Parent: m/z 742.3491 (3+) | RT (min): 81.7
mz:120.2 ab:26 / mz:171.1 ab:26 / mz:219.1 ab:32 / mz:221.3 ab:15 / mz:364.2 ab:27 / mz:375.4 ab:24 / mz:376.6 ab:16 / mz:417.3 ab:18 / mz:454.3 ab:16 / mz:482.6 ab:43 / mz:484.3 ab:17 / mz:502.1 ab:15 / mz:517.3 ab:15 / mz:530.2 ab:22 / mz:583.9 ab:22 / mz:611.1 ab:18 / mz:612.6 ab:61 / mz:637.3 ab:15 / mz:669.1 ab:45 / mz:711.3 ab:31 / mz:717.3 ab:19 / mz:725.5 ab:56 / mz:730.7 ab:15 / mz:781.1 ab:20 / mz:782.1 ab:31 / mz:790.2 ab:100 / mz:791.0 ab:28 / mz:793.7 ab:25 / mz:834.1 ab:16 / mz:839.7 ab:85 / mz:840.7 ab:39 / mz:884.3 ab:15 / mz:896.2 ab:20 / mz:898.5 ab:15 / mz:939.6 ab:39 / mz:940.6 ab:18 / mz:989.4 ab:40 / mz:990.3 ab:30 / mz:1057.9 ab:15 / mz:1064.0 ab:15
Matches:
  DMTSLVELIGSDGSSSEERGR (0.99)
Mods: none | Chemical formula: C88H149N27O38S | Mass error: -1.0 ppm | Share of listed intensity explained: 52% | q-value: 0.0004 | Protein: TerB family tellurite resistance protein (BK022_11495, A0A1S1P9C1) | Location: 87-107 | Species: Methylorubrum extorquens
Fragment matches: a2 (219.1), b4-H2O (417.3), y8²⁺ (454.3), y9²⁺ (482.6), y14³⁺ (484.3), y4 (517.3), b5-H2O or b10²⁺ (530.2), y11²⁺ (583.9), y12²⁺ (612.6), y13²⁺ (669.1), y14²⁺ (725.5), y15²⁺ or b16²⁺ (790.2), y16²⁺ (839.7), y17²⁺ (896.2), y18²⁺ (939.6)

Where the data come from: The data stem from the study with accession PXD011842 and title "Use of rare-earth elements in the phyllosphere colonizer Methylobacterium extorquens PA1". The sample under study is from Methylorubrum extorquens PA1. The study examines how rare-earth elements such as La3+ regulate methanol dehydrogenases and other proteins in the phyllosphere bacterium Methylobacterium extorquens PA1. Proteomes of bacteria recovered from Arabidopsis thaliana leaves (in planta) were compared with those of bacteria grown on plates, and La3+-regulated proteins were identified in defined media. Recorded for this sample: strain: PA1; material: bacterial cells. Protein cleavage by trypsin. Fragmentation was carried out by HCD, with Orbitrap Fusion as the instrument. Fragment masses are of low resolution, good to about 0.5 m/z.